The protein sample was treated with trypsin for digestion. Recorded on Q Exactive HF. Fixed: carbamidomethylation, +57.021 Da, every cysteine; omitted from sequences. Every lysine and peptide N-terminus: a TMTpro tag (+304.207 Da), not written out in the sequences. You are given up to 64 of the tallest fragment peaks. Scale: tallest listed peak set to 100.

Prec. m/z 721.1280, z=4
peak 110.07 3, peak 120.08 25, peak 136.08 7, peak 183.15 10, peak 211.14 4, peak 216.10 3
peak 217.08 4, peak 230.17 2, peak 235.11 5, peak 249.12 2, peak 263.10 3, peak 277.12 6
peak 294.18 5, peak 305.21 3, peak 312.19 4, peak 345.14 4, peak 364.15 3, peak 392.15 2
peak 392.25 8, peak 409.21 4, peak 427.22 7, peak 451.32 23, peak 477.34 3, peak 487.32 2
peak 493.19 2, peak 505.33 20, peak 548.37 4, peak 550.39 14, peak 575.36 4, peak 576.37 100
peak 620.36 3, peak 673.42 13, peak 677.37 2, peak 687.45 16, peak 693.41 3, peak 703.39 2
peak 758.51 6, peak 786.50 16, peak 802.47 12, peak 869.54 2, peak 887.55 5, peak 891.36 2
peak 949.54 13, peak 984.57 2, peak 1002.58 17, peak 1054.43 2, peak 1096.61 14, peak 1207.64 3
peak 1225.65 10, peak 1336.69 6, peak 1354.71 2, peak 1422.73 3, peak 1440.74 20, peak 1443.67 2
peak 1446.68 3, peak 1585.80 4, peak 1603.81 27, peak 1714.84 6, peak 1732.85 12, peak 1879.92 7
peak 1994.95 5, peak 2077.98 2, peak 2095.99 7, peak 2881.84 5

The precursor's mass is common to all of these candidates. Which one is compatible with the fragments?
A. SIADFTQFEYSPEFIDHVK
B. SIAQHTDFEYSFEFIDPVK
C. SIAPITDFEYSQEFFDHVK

Choice C (SIAPITDFEYSQEFFDHVK). b and y ions with a match: 7 for A, 5 for B and 20 for C.

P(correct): 99%
Peak labels:
576.37  b(3)
1603.81  y(10)
120.08  imm. F
451.32  y(1)
1440.74  y(9)
505.33  b(2)
1002.58  b(7)
687.45  y(3)
786.50  b(5)
1096.61  y(6)
550.39  y(2)
673.42  b(4)
949.54  y(5)
1732.85  y(11)
802.47  y(4)
183.15  int(PI-CO)
1225.65  y(7)
392.25  b(1)
1879.92  y(12)
2095.99  y(14)
427.22  int(PITD)
136.08  imm. Y
1336.69  y(8)-NH3
277.12  int(FE)
1714.84  y(11)-H2O
758.51  a(5)
1994.95  y(13)
887.55  b(6)
235.11  int(DF-CO)
294.18  int(PIT-H2O)
548.37  a(3)
1585.80  y(10)-H2O
312.19  int(PIT)
345.14  int(SQE)
211.14  int(PI)
217.08  int(TD)
110.07  imm. H
1207.64  y(7)-H2O
263.10  int(DF)
1422.73  y(9)-H2O
477.34  a(2)
364.15  int(TDF)
305.21  cleaved tag
216.10  int(SQ)
493.19  int(TDFE)
249.12  int(FE-CO)
487.32  b(2)-H2O
869.54  b(6)-H2O
2077.98  y(14)-H2O
984.57  b(7)-H2O
392.15  int(DFE)